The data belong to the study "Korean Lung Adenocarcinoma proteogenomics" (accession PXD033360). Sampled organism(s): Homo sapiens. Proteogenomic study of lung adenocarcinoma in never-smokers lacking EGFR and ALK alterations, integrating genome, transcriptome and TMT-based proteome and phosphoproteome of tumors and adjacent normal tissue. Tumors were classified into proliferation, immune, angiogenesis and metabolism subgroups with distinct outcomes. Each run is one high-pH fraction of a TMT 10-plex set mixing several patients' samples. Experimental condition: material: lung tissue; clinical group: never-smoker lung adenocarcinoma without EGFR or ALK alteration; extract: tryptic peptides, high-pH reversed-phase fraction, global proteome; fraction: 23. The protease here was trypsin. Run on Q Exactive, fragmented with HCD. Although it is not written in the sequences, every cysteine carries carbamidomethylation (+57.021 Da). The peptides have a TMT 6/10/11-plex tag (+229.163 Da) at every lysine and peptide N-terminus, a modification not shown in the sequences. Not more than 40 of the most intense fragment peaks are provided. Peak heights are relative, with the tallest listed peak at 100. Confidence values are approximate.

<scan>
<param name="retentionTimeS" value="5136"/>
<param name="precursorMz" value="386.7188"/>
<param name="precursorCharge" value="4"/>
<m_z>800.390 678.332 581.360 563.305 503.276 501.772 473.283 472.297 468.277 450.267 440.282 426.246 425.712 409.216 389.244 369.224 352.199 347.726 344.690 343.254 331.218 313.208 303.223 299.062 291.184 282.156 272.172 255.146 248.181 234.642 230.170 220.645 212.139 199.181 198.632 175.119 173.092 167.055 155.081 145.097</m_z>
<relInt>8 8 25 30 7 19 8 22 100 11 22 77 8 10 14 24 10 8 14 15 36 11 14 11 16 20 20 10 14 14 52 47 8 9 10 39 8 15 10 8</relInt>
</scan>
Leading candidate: THLLTADHGPPR
Certainty: 99%
Modifications: only the fixed ones; Molecular formula: C65[13C]4H111N20[15N]O19; Calculated monoisotopic mass: 1542.8470 Da; Precursor mass error: -0.6 ppm; Explained intensity: 73%; Bonds covered: 10 of 11; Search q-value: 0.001; Protein match: UPF0598 protein C8orf82 (C8orf82, Q6P1X6); Taxon: Homo sapiens; Observed mass: 1542.846 Da; Peptide ends: one end was not made by the enzyme; Stretches of unproven order: T5-A6
Annotation:
145.097: int. TA-CO
155.081: int. GP
173.092: int. TA
175.119: y1
230.170: intact tag
234.642: b2++
255.146: y2-NH3
272.172: y2
282.156: y5++
291.184: b3++
303.223: a1
331.218: b1
347.726: b4++
352.199: y3-NH3
369.224: y3
389.244: b5-H2O++
409.216: y4-NH3
425.712: y8++
426.246: y4
440.282: a2
450.267: b2-H2O
468.277: b2
563.305: y5
581.360: b3
678.332: y6